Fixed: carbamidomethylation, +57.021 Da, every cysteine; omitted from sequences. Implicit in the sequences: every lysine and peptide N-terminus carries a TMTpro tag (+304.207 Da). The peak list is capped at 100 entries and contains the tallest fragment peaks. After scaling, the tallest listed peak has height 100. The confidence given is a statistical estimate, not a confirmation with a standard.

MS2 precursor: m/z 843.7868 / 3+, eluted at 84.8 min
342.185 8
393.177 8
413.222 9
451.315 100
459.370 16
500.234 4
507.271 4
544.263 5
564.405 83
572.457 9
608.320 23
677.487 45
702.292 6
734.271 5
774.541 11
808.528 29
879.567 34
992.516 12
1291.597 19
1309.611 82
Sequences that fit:
  DSTPSSLDSDPLMAMLLK - 0.99
PTMs: only the fixed ones
Calculated monoisotopic mass: 2528.3363 Da
Mass error: +0.9 ppm
Cleavages seen: 9 of 17
Taxon: Homo sapiens
Observed mass: 2528.339 Da
Residues the ladder does not order: D1-S2, P4-L7, D8-D10, P11-M13
Explained peaks: y(1) = 451.315; y(2) = 564.405; y(3) = 677.487; y(4) = 808.528; y(5) = 879.567; b(2) = 507.271; b(3) = 608.320; b(7) = 992.516; b(10) = 1309.611; b(10)-H2O = 1291.597; internal-PLM = 342.185; internal-PLMA = 413.222; internal-PSSLD = 500.234; internal-PLMAM = 544.263

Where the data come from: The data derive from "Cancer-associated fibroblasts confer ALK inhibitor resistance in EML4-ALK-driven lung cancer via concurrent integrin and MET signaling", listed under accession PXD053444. The sample analysed here came from Homo sapiens. Sample details: run type: fraction series; extract: whole proteome (no phospho-enrichment); tmt channels: vehicle (DMSO) or ALK inhibitor (AL1), monoculture or coculture with fibroblasts, 4 replicates each; fraction: 16. Digestion protease: trypsin. Acquired on Q Exactive.